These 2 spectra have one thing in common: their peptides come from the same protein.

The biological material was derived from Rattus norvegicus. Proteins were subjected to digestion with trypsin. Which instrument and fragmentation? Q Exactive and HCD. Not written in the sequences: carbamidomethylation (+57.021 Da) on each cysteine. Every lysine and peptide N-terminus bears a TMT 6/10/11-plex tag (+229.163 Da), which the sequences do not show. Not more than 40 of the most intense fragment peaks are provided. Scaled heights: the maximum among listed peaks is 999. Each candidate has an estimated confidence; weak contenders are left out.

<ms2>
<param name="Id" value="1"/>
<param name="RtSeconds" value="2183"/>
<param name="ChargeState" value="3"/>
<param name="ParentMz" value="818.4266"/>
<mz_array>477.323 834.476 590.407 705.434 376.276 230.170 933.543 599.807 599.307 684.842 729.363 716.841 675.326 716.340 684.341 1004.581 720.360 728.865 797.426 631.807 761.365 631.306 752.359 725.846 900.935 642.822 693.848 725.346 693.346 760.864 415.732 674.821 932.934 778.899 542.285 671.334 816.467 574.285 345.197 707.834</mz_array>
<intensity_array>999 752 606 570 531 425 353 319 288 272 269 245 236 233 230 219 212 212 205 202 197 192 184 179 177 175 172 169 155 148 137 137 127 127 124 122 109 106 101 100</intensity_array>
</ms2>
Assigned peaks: 376.276 y1 +K, 477.323 y2 +T, 590.407 y3 +I, 705.434 y4 +D, 834.476 y5 +E, 933.543 y6 +V, 1004.581 y7 +A, 345.197 b1 +D, 574.285 b8²⁺, 631.306 b9²⁺ +N, 674.821 b10²⁺ +S, 725.346 b11²⁺ +T, 760.864 b12²⁺ +A, 816.467 y5-H2O, 716.340 b11-H2O²⁺, 230.170 whole tag, 631.807 b9²⁺+i, 716.841 b11-H2O²⁺+i, 725.846 b11²⁺+i, 761.365 b12²⁺+i
Putative IDs:
1. DRVEEM[+15.9949]AANSTAVEDITK	99%

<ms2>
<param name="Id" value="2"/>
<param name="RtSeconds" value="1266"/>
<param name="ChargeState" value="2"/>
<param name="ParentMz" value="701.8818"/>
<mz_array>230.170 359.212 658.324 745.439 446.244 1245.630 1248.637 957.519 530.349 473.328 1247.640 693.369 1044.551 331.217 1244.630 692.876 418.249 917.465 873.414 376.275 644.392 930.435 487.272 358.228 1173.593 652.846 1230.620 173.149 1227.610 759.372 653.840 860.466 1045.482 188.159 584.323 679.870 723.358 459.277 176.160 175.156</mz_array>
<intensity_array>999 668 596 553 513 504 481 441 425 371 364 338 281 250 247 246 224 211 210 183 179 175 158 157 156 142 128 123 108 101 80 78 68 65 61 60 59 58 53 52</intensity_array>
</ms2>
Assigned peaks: 376.275 y1 +K, 473.328 y2 +P, 530.349 y3 +G, 644.392 y4 +N, 745.439 y5 +T, 860.466 y6 +D, 957.519 y7 +P, 1044.551 y8 +S, 359.212 b1 +E, 446.244 b2 +S, 658.324 b4 +PD, 759.372 b5 +T, 873.414 b6 +N, 930.435 b7 +G, 331.217 a1, 418.249 a2, 692.876 p-H2O²⁺, 693.369 p-NH3²⁺, 230.170 whole tag
Putative IDs:
1. ESPDTNGPK	99%

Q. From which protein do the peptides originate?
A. A-kinase anchor protein 12 (Akap12, Q5QD51).